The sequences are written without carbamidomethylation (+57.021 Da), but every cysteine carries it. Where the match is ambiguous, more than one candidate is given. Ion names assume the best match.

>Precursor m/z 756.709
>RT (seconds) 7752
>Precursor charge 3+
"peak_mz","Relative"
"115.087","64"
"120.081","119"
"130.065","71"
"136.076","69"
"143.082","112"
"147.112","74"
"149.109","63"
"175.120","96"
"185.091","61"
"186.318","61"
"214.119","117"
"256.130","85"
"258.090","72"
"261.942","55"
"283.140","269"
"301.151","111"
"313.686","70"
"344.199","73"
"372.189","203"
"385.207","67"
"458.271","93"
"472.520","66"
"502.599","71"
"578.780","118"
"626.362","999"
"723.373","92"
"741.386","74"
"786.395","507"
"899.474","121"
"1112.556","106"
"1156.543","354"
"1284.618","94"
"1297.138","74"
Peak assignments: y1 175.12; y4 458.27; y6 626.36; y6++ 313.69; y7 786.40; y8 899.47; y10 1156.54; y10++ 578.78; y11 1284.62; b2 143.08; b3 214.12; b4 301.15; b5 372.19; b12 1112.56; y3-NH3 344.20; b4-H2O 283.14; a2 115.09; internal PS 185.09; internal SAP 256.13; internal PC 258.09; internal PSSL 385.21
Top candidate: AAASAPSSLLDQPCLCPAPSVR
Probability: 0.99
Formula: C95H158N28O32S2 | Theoretical neutral mass: 2267.1038 Da | Intensity explained: 81% | Backbone bonds with an ion: 11 of 21 | Observed mass: 2267.105 Da | Residues the ladder does not order: P6-D11, P13-C14, P17-A18, P19-V21

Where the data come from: Organism(s): Homo sapiens. Recorded for this sample: method: Q Exactive, LC-MS/MS. The peptides result from digestion with trypsin. These are HCD spectra.